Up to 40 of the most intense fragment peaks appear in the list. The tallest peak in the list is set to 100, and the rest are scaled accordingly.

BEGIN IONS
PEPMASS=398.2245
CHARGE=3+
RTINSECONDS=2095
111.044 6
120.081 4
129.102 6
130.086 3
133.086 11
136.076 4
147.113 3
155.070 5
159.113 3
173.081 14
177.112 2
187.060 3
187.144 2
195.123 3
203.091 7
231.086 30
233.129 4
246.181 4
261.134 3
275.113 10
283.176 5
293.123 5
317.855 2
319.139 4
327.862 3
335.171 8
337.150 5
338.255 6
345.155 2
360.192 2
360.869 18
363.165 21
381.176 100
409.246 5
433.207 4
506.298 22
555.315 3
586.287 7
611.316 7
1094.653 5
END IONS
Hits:
- KTLETNPYVK, 0.90
Formula: C54H89N13O17
Precursor error: +1.4 ppm
Bonds covered: 4 of 9
Protein: Mitochondrial inner membrane protease ATP23 homolog (ATP23, Q9Y6H3)
Residues: 58-67
Order not fixed by the main ion series: K1-N6
Labelled peaks: y1-H2O (129.102); y1-NH3 (130.086); immonium Y (136.076); y1 (147.113); y2 (246.181); y3 (409.246); y4 (506.298); b5-H2O (555.315)

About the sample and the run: Sample origin: Homo sapiens. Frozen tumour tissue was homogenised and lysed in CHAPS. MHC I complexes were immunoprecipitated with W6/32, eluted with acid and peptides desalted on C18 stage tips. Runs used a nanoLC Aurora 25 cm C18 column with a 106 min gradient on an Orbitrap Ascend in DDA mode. There was no protease digestion in this experiment. The instrument used was Orbitrap Ascend.